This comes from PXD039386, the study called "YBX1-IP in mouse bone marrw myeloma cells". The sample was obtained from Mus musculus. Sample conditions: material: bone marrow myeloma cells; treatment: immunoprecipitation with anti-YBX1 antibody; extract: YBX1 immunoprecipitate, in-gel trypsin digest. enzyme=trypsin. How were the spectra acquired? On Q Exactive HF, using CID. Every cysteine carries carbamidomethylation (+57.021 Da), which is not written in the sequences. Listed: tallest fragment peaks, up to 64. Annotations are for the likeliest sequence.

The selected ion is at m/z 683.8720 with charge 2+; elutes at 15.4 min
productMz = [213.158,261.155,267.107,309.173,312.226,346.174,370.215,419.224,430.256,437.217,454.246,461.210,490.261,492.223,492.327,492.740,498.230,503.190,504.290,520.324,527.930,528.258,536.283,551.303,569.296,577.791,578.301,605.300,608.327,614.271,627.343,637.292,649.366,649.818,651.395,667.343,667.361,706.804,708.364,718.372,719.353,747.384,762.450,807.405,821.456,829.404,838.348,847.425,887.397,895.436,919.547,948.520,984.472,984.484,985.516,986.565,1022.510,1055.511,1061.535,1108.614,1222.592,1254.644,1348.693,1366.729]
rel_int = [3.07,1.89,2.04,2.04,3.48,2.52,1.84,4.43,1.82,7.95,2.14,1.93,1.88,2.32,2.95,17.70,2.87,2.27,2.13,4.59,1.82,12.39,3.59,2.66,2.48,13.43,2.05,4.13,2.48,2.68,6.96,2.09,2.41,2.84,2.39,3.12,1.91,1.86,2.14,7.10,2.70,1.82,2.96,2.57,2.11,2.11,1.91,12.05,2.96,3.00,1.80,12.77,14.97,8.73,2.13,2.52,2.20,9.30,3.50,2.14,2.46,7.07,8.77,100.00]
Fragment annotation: 261.155 = y2 +NK; 419.224 = y4 +AS; 718.372 = y7 +LGE; 984.472 = y9 +HE; 492.740 = y9 2+; 1055.511 = y10 +A; 528.258 = y10 2+; 577.791 = y11 2+ +V; 213.158 = b2 +LV; 312.226 = b3 +V; 520.324 = b5 +AH; 649.366 = b6 +E; 762.450 = b7 +L; 948.520 = b9 +GE; 829.404 = y8-H2O; 492.327 = a5; 1366.729 = precursor; 437.217 = internal VAHE
ID: LVVAHELGEASNK (99%)
Monoisotopic mass: 1365.7252 Da; Mass error: +3.1 ppm; Intensity explained: 61%; Precursor neutral mass: 1365.729 Da; Residues whose order the peaks leave open: L1-V2, G8-E9, A10-S11, N12-K13